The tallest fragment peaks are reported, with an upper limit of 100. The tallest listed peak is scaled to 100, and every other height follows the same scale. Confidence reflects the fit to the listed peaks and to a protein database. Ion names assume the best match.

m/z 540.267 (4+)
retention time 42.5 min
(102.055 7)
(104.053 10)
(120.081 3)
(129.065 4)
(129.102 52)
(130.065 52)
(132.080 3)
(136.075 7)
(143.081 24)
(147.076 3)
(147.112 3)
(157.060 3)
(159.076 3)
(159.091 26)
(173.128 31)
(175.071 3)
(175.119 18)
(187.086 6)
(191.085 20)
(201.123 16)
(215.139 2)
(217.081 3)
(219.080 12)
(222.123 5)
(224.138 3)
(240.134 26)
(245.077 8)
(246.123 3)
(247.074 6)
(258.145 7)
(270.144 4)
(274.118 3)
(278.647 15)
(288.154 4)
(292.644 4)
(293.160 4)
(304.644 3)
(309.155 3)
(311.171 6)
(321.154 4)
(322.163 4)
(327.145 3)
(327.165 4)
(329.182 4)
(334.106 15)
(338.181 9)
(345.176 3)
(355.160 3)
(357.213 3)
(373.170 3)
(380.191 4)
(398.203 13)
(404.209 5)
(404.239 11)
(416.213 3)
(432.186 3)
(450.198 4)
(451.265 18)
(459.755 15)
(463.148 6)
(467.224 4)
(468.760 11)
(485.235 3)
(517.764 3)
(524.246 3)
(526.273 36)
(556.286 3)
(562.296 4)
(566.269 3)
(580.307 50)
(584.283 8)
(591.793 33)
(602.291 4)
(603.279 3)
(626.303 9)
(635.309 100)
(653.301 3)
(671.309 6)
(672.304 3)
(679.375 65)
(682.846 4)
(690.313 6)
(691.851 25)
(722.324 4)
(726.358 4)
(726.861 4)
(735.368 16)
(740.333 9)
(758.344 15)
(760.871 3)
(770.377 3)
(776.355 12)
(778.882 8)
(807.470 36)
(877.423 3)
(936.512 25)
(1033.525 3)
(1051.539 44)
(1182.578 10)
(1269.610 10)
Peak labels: y(1) +R 175.119, y(2) +Y 338.181, y(3) +L 451.265, y(4) +E 580.307, y(5) +V 679.375, y(6) +K 807.470, y(6)^2 404.239, y(7) +E 936.512, y(7)^2 468.760, y(8) +D 1051.539, y(8)^2 526.273, y(9) +M 1182.578, y(9)^2 591.793, y(10) +S 1269.610, y(10)^2 635.309, y(11)^2 +L 691.851, y(12)^2 +S 735.368, y(13)^2 +S 778.882, b(2) +EK 258.145, b(3) +A 329.182, b(4) +S 416.213, b(5) +W 602.291, b(7) +SS 776.355, b(13)^2 740.333, y(2)-17 321.154, y(4)-18 562.296, y(7)-18^2 459.755, y(8)-18 1033.525, y(8)-17^2 517.764, y(10)-18^2 626.303, y(11)-18^2 682.846, y(12)-18^2 726.358, y(13)-17^2 770.377, b(2)-18 240.134, b(3)-18 311.171, b(4)-18 398.203, b(5)-18 584.283, b(5)-18^2 292.644, b(6)-18 671.309, b(6)-17 672.304, b(7)-18 758.344, a(1) 102.055, internal-SS-28 147.076, internal-SS-18 157.060, internal-AS 159.076, internal-SL-28 173.128, internal-SS 175.071, internal-SM-28 191.085, internal-SL 201.123, internal-DE-28 217.081, internal-SM 219.080, internal-DE 245.077, internal-SW-28 246.123, internal-MD 247.074, internal-SSL-18 270.144, internal-SW 274.118, internal-SSL 288.154, internal-SMD 334.106, internal-DEK-18 355.160, internal-EKV 357.213, internal-DEK 373.170, internal-ASWS 432.186, internal-SMDE 463.148, imm(M) 104.053, imm(Y) 136.075, imm(W) 159.091, y(12)-18^2 iso1 726.861
Peptide call: EKASWSSLSMDEKVELYR
Assignment confidence: confident
Elemental formula: C94H148N24O32S; Calculated mass: 2157.0412 Da; Cleavages seen: 16 of 17; Precursor neutral mass: 2157.039 Da

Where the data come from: Sample origin: Homo sapiens. The protease here was trypsin. Fragmentation was carried out by HCD, with Q Exactive as the instrument.